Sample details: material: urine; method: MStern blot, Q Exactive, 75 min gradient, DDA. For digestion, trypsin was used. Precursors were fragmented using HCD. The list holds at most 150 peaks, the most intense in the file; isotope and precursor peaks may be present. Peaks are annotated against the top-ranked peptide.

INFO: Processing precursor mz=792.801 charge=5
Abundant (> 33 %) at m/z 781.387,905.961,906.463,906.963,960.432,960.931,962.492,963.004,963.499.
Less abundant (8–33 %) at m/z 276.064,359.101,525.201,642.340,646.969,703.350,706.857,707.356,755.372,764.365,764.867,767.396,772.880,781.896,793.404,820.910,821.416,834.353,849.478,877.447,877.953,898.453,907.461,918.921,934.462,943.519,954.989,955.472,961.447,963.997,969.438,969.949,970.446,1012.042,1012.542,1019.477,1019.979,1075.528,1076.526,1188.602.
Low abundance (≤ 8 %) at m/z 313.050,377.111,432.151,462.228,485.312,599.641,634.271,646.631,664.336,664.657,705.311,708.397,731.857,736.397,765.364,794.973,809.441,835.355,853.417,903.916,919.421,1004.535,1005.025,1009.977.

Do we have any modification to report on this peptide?
Yes. On the peptide: carbamidomethylation on C14.

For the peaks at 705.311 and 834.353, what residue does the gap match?
The separation is 129.042, consistent with glutamate (E) at residue mass 129.043.

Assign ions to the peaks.
m/z 462.228: y4
m/z 634.271: y6 +GD
m/z 705.311: y7 +A
m/z 834.353: y8 +E
m/z 1075.528: y10 +IK
m/z 1188.602: y11 +L
m/z 706.857: y13++ +SH
m/z 764.365: y14++ +D
m/z 820.910: y15++ +L
m/z 877.447: y16++ +L
m/z 905.961: y17++ +G
m/z 962.492: y18++ +L
m/z 1012.042: y19++ +V
m/z 934.462: b7
m/z 703.350: b11++
m/z 731.857: b12++ +G
m/z 781.387: b13++ +V
m/z 918.921: b15++ +C[Carbamidomethyl]D
m/z 969.438: b16++ +T
m/z 646.631: b16+++
m/z 755.372: y14-H2O++
m/z 772.880: b13-NH3++
m/z 960.432: b16-H2O++
m/z 1009.977: b17-H2O++
m/z 906.463: a7
m/z 276.064: C[Carbamidomethyl]D internal
m/z 359.101: C[Carbamidomethyl]DT-H2O internal
m/z 377.111: C[Carbamidomethyl]DT internal
m/z 432.151: GVC[Carbamidomethyl]D internal
m/z 646.969: b16+++ isotope
m/z 707.356: y13++ isotope
m/z 764.867: y14++ isotope
m/z 765.364: y14++ 2nd isotope
m/z 821.416: y15++ isotope
m/z 835.355: y8 isotope
m/z 877.953: y16++ isotope
m/z 907.461: a7 isotope
m/z 919.421: b15++ isotope
m/z 960.931: b16-H2O++ isotope
m/z 1076.526: y10 isotope

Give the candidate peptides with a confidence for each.
EYREKVETELQGVC[Carbamidomethyl]DTVLGLLDSHLIKEAGDAESR (prob. 99%)